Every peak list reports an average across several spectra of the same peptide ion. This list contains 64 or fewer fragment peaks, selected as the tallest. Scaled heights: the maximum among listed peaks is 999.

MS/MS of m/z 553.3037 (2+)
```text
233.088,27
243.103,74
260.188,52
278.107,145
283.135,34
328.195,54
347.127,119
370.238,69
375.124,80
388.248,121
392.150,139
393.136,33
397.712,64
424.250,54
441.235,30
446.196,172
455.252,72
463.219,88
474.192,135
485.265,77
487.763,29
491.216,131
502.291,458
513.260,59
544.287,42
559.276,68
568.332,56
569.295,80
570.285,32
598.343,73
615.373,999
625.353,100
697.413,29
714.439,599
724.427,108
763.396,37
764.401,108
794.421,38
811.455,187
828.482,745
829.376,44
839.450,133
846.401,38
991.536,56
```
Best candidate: GGYNVINQIK
Est. probability: 0.99
Modifications: none; Chemical formula: C49H80N14O15; Monoisotopic mass: 1104.5928 Da; Matched intensity: 76%; Bonds covered: 7 of 9; Residues whose order the peaks leave open: I9-K10
Peak assignments:
ion	m/z
y3	388.25
y4	502.29
y5	615.37
y6	714.44
y7	828.48
y8	991.54
b3	278.11
b4	392.15
b5	491.22
b8	846.40
y3-18	370.24
y4-17	485.27
y5-17	598.34
y6-17	697.41
y7-17	811.46
y8-17^2	487.76
b4-17	375.12
b5-17	474.19
b8-17	829.38
a5	463.22
p-18^2	544.29
internal NQ	243.10
internal NVIN	441.24
internal VINQ	455.25

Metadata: The sample was prepared from Zea mays. Precursors were fragmented using CID.